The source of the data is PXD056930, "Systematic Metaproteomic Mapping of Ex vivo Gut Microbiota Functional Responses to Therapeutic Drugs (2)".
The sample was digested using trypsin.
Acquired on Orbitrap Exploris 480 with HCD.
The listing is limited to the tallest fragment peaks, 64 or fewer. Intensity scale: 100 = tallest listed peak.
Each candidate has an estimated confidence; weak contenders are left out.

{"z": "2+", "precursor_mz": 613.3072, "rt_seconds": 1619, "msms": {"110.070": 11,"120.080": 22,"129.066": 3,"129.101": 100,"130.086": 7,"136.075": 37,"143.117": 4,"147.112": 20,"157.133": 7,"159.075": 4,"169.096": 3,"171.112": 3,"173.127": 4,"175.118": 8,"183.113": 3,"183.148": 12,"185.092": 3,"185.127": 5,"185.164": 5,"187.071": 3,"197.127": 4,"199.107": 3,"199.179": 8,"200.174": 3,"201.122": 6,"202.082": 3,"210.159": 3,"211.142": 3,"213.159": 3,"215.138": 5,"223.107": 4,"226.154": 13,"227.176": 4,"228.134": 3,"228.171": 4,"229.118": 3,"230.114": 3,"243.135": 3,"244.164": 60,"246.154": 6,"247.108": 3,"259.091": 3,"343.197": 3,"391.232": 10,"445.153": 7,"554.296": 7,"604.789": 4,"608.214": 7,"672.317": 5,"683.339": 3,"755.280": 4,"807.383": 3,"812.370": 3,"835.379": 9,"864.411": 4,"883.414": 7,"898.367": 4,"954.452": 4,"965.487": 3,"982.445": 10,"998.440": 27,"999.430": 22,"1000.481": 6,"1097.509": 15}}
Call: KVDAEEYFPK, 99%
Monoisotopic mass: 1224.6027 Da; Precursor error: -2.3 ppm; Intensity explained: 69%; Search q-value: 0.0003; Measured neutral mass: 1224.600 Da; Order taken from the database: none
Peak identities: y1 = 147.112, y2 = 244.164, y3 = 391.232, y4 = 554.296, y5 = 683.339, y6 = 812.370, y7 = 883.414, y8 = 998.440, y9 = 1097.509, b2 = 228.171, b3 = 343.197, b6 = 672.317, b7 = 835.379, b8 = 982.445, y1-H2O = 129.101, y1-NH3 = 130.086, y2-H2O = 226.154, b2-H2O = 210.159, b2-NH3 = 211.142, a2 = 200.174, a7 = 807.383, a8 = 954.452, prec-NH3++ = 604.789, int DA-CO = 159.075, int DA = 187.071, int EE = 259.091, int DAEE = 445.153, imm F = 120.080, imm Y = 136.075